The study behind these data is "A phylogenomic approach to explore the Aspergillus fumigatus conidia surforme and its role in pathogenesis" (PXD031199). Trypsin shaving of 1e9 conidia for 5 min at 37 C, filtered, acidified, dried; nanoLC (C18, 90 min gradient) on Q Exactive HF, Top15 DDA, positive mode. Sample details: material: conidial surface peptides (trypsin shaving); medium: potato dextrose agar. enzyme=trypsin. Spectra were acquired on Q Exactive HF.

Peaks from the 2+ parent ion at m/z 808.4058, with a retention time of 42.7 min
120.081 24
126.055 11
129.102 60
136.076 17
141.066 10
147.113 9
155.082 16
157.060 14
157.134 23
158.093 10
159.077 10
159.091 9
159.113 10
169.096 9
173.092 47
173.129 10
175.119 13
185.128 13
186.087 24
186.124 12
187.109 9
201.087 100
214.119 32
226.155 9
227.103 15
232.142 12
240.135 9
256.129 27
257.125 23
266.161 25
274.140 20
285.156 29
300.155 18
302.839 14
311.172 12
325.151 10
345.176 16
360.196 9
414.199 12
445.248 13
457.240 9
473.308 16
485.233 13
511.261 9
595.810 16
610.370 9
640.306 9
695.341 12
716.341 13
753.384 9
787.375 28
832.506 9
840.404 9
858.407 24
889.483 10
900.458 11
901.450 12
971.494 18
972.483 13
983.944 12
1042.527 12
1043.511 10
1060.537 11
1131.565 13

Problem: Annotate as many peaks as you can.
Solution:
- 473.308: y5
- 610.370: y6 +H
- 457.240: y9++ +DST
- 1060.537: y10 +F
- 1131.565: y11 +A
- 201.087: b2 +AE
- 300.155: b3 +V
- 414.199: b4 +N
- 485.233: b5 +A
- 1042.527: y10-H2O
- 1043.511: y10-NH3
- 173.092: a2
- 257.125: int. NAA
- 285.156: int. VNA
- 120.081: Imm-F

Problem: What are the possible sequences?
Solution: AEVNAAFDSTHKALAA - 0.99